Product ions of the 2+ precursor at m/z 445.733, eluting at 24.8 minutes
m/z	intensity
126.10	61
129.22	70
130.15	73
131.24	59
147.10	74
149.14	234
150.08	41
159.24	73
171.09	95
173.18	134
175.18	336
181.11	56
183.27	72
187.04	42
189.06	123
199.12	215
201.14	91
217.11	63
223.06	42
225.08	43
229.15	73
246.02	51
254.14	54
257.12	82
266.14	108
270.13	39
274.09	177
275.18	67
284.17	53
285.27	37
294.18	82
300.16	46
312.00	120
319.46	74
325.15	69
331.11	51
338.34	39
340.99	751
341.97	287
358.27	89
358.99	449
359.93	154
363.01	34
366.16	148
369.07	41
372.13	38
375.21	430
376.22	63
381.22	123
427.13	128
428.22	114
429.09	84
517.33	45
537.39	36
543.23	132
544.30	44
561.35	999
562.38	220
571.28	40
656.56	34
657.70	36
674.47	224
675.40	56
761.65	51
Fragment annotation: y1+ (175.18), y2+ (274.09), y3+ (375.21), y5+ (561.35), y6+ (674.47), y7++ (381.22), b2+ (217.11), y2-NH3+ (257.12), y3-NH3+ (358.27), b2-H2O+ (199.12), b4-H2O+ (427.13), a2+ (189.06), y3+ iso1 (376.22), y5+ iso1 (562.38), y6+ iso1 (675.40)
Suggested sequence: ESLDATVR, probability 99%
Elemental formula: C36H63N11O15 | Theoretical neutral mass: 889.4505 Da | Share of listed intensity explained: 41% | Bonds covered: 6 of 7 | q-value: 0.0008 | Neutral mass: 889.451 Da | Order taken from the database: D4-A5

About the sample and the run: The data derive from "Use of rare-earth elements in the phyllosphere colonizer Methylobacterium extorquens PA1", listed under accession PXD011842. organism=Methylorubrum extorquens PA1. Experimental condition: strain: PA1; material: bacterial cells. The sample was digested using trypsin. Acquisition details: instrument Orbitrap Fusion, fragmentation HCD. Fragments were measured at unit resolution, so match them within 0.5 m/z.